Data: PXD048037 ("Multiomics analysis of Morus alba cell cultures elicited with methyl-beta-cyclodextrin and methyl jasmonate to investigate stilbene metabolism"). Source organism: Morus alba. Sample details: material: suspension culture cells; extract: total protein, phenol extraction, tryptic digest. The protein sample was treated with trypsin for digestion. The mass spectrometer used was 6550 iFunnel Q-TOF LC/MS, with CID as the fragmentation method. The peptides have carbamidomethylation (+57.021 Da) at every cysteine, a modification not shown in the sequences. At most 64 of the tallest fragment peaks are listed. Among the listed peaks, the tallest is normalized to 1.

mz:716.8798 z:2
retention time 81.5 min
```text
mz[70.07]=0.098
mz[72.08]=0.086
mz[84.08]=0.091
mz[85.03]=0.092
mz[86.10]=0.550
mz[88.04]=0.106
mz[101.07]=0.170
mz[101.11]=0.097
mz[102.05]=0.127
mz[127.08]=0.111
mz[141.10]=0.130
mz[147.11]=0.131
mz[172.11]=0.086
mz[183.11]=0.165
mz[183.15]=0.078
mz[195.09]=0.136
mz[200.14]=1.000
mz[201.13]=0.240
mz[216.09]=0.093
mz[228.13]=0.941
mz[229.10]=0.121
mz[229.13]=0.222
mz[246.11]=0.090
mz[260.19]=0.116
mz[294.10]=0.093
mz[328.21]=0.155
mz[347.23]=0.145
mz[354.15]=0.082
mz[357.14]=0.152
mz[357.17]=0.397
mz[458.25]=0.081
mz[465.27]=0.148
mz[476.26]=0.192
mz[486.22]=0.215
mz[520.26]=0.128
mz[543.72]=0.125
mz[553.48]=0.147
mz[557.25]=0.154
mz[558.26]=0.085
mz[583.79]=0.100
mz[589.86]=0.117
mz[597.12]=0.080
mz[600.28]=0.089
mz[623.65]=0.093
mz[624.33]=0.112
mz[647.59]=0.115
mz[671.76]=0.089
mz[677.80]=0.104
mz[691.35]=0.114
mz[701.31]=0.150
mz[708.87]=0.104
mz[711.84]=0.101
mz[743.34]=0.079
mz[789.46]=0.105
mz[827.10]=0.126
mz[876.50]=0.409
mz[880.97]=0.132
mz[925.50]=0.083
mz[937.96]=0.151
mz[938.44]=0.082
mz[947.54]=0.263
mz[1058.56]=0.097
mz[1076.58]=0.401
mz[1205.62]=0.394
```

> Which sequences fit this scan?
NLEEASSILESLK
How sure: 0.99

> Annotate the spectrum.
260.19 y2, 347.23 y3, 789.46 y7, 876.50 y8, 947.54 y9, 1076.58 y10, 1205.62 y11, 228.13 b2, 357.17 b3, 486.22 b4, 557.25 b5, 458.25 y4-H2O, 465.27 y9-H2O++, 1058.56 y10-H2O, 200.14 a2, 84.08 imm(K-NH3), 86.10 imm(L/I), 101.11 imm(K)

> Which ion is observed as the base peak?
The ion a2 gives the peak at m/z 200.14; it corresponds to the first 2 residues (NL), charge 1+, minus CO.

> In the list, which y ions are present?
y2, y3, y7, y8, y9, y10 and y11.